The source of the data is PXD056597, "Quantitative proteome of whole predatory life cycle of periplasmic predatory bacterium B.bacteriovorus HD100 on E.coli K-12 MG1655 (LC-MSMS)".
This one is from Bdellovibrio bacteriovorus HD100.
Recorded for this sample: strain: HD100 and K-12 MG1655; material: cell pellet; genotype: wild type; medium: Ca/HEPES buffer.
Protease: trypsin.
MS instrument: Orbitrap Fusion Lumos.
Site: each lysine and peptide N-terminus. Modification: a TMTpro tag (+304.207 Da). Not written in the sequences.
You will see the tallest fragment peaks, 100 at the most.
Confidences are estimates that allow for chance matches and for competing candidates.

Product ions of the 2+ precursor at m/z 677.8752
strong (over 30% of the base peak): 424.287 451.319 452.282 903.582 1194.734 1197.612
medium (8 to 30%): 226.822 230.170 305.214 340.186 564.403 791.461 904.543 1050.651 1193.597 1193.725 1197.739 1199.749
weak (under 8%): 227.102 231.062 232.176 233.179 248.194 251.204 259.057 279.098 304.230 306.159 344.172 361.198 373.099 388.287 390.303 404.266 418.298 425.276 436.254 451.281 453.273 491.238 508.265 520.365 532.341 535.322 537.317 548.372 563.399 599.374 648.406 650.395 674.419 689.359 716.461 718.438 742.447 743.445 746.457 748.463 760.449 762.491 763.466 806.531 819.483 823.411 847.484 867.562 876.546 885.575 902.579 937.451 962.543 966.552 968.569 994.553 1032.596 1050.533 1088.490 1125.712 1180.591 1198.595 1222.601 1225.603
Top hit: LNSVEFWR [strong]
PTMs: only the fixed ones | Chemical formula: C57[13C]7H96N14[15N]2O16 | Explained intensity: 7% | Backbone bonds with an ion: 5 of 7 | From protein: DNA mismatch repair protein MutS (mutS, Q6MLQ3) | Taxon: Bdellovibrio bacteriovorus | Observed mass: 1353.736 Da
Peak identities: 305.214 cleaved tag, 344.172 y2-NH3, 361.198 y2, 390.303 a1, 418.298 b1, 491.238 y3-NH3, 508.265 y3, 532.341 b2, 718.438 b4, 823.411 y6, 847.484 b5, 937.451 y7, 966.552 a6, 994.553 b6